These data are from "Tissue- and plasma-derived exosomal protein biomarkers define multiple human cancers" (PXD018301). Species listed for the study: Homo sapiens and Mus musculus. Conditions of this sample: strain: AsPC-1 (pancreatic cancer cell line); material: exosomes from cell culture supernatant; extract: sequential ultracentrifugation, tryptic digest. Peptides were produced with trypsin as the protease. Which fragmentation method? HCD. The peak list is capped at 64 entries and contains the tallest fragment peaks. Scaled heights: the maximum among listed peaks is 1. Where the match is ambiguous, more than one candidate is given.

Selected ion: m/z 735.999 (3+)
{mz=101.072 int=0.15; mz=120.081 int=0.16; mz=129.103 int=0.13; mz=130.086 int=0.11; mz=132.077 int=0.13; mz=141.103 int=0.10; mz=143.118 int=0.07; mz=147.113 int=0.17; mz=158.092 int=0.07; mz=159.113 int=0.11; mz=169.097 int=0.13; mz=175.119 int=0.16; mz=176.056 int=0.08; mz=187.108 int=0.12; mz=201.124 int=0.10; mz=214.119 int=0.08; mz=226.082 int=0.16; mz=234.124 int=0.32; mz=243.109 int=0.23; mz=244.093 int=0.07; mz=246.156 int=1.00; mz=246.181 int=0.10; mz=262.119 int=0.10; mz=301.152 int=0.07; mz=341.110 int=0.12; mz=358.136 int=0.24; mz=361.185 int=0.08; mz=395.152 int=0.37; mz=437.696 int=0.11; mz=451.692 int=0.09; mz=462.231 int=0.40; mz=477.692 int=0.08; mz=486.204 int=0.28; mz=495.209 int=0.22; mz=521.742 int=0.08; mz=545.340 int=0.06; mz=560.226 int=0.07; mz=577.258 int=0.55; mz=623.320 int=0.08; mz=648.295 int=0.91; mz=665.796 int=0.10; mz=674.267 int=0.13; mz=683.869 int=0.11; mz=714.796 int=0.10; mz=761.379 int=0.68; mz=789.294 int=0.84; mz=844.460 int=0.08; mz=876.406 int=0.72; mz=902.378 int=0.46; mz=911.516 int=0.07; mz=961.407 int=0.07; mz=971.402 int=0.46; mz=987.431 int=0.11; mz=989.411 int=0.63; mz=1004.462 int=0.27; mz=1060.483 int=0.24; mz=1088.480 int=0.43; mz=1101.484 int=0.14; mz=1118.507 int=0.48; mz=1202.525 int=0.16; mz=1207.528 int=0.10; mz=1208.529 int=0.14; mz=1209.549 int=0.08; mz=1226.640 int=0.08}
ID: (cam)-GDRC(cam)QDLSVNQDLADTDAR
Match confidence: low
Other possibilities: GD(cam)RC(cam)QDLSVNQDLADTDAR [very low]
The fragments leave the site open.
Measured neutral mass: 2204.975 Da
Assignments, assuming the first:
y2	246.156
y6	648.295
b6	789.294
y8	876.406
y7	761.379
b8	989.411
y5	577.258
y10	1118.507
b8-H2O	971.402
b7	902.378
b9	1088.480
y4	462.231
b6 2+	395.152
b8-H2O 2+	486.204
y9	1004.462
internal NQD	358.136
a9	1060.483
internal NQ	243.109
b8 2+	495.209
y1	175.119
b10	1202.525
immonium Q	101.072
y10-NH3	1101.484
b5	674.267
internal SV-H2O	169.097
internal SV	187.108
internal SV-CO	159.113
y9-NH3	987.431
internal LS	201.124
b12-NH3 2+	714.796
b11 2+	665.796
b7 2+	451.692
y3	361.185
internal VN	214.119
internal SVN	301.152
y5-NH3	560.226
y1-NH3	158.092
internal QD	244.093